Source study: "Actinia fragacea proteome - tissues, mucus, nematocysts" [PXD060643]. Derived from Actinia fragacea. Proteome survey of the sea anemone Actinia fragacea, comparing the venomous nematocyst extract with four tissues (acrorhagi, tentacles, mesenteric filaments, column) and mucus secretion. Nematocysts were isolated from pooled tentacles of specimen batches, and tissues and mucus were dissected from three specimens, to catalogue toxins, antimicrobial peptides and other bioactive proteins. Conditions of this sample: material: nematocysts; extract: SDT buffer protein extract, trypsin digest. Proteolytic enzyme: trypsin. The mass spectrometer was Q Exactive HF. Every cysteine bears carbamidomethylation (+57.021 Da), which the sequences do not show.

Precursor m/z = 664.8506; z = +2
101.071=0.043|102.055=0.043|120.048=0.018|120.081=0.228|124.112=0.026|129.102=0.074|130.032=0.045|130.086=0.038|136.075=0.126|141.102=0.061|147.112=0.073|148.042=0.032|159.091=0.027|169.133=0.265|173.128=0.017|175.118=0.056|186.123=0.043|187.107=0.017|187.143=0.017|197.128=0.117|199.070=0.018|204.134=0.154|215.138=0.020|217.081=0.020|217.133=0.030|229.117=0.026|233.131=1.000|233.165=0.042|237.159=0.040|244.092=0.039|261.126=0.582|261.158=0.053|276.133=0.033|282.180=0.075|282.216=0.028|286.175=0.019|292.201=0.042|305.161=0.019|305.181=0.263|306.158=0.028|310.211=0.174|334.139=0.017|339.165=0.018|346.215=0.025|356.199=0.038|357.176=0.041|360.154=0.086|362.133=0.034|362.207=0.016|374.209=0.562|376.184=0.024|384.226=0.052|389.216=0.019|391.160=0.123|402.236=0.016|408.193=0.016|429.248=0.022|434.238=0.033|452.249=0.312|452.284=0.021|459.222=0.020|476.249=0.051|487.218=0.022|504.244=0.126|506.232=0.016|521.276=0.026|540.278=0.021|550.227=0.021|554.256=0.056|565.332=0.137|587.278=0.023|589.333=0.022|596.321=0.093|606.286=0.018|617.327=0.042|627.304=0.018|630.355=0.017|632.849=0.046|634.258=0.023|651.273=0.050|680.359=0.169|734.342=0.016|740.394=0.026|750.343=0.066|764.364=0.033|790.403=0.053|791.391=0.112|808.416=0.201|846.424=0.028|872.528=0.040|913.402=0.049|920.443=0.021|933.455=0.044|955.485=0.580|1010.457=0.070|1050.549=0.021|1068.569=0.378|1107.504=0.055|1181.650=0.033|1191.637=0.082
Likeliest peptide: M[+15.9949]LLFQDIFTGK
Match confidence: 0.99
Modified residues: oxidation on M1 | Monoisotopic mass: 1327.6846 Da | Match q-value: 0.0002 | Precursor neutral mass: 1327.687 Da | Residues whose order the peaks leave open: none
Interpreted peaks: 147.112 is y1; 204.134 is y2; 305.181 is y3; 452.249 is y4; 565.332 is y5; 680.359 is y6; 808.416 is y7; 955.485 is y8; 1068.569 is y9; 1181.650 is y10; 261.126 is b2; 374.209 is b3; 521.276 is b4; 764.364 is b6; 129.102 is y1-18; 130.086 is y1-17; 186.123 is y2-18; 187.107 is y2-17; 434.238 is y4-18; 790.403 is y7-18; 791.391 is y7-17; 1050.549 is y9-18; 197.128 is b2-64; 310.211 is b3-64; 356.199 is b3-18; 120.048 is a1; 233.131 is a2; 346.215 is a3; 632.849 is p-64^2; 229.117 is int DI; 233.165 is int LF-28; 244.092 is int QD; 261.158 is int LF; 276.133 is int FQ; 357.176 is int QDI; 362.207 is int IFT; 376.184 is int DIF; 389.216 is int LFQ; 391.160 is int FQD; 504.244 is int LFQD; 101.071 is imm Q; 120.081 is imm F